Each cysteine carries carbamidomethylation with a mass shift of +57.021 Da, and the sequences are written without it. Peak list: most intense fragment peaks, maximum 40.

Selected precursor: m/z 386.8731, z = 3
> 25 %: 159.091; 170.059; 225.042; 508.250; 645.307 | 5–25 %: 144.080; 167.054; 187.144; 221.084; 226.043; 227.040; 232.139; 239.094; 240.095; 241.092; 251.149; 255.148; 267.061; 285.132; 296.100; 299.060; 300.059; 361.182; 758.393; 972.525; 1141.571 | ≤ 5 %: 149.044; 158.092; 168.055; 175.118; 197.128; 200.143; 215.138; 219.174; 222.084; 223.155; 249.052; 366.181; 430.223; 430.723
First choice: WLTLHFEGR
Chance of being right: 99%
Calculated mass: 1157.5982 Da
Mass error: -0.6 ppm
Bonds covered: 8 of 8
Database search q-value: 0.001
Organism: Homo sapiens
Residues whose order the peaks leave open: none
Fragment ions: y_1 (175.118) | y_2 (232.139) | y_3 (361.182) | y_4 (508.250) | y_5 (645.307) | y_6 (758.393) | y_7++ (430.223) | y_8 (972.525) | y_1-NH3 (158.092) | internal LT-CO (187.144) | internal LT-H2O (197.128) | internal LT (215.138) | internal LH-CO (223.155) | internal LH (251.149) | internal HF (285.132) | immonium W (159.091)

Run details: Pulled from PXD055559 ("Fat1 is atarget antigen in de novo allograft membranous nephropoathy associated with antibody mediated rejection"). The sample was obtained from Homo sapiens. Sample conditions: material: kidney allograft glomeruli (laser-microdissected, FFPE). Protein digestion was performed with trypsin. Source instrument: Q Exactive.